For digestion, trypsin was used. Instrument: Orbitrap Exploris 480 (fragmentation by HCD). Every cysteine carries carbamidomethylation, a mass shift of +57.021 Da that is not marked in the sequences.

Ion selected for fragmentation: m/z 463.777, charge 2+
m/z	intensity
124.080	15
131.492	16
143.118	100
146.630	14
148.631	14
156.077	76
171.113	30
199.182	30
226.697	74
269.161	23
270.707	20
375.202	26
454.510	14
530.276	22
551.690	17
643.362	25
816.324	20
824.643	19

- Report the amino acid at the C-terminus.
  Residue: histidine (H).

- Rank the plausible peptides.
  GLLINFIH
Chance of being right: 0.99

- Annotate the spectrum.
  * 143.12 = a2
* 156.08 = y1
* 171.11 = b2
* 269.16 = y2
* 375.20 = internal INF
* 530.28 = y4
* 643.36 = y5

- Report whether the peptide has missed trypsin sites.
  None were missed.

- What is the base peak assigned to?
  At m/z 143.118 the ion is a2, which denotes the first 2 residues (GL), charge 1+, minus CO.